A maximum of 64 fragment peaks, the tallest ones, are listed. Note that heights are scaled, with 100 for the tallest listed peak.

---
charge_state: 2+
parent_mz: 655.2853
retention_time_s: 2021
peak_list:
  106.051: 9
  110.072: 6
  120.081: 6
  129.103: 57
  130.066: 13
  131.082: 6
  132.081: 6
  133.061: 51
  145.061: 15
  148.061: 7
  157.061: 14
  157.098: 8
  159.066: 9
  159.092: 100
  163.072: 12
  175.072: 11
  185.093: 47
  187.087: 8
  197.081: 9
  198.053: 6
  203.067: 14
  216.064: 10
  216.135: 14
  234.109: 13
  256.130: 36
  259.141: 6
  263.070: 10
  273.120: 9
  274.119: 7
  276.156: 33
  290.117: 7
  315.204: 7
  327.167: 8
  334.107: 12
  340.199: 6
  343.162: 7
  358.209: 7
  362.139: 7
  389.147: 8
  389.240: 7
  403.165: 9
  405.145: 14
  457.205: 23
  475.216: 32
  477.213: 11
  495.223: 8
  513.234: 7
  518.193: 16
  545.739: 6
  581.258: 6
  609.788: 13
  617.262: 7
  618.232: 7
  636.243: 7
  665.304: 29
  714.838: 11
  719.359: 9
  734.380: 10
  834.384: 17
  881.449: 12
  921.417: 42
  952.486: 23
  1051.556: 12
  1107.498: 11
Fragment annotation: 148.06 [y1 +E] | 276.16 [y2 +K] | 389.24 [y3 +I] | 719.36 [y6 +SDQ] | 834.38 [y7 +D] | 921.42 [y8 +S] | 1107.50 [y9 +W] | 203.07 [b2 +SD] | 389.15 [b3 +W] | 545.74 [y9-NH3(2+)] | 175.07 [a2] | 159.09 [immonium W]
Best hit: SDWSDSDQIKE
Confidence in the match: near certain
Chemical formula: C54H80N14O24; Calculated mass: 1308.5470 Da; Precursor error: +6.9 ppm; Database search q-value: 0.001; Source protein: Protachykinin-1 (Tac1, P41539); Location: 32-42; Observed mass: 1308.556 Da

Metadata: Material from Mus musculus was analysed. Sample details: material: brain; strain: C57BL/KS; genotype: Lepr db/+; health: lean control; time: age 15 weeks. Undigested sample; no protease applied. MS/MS fragmentation: HCD.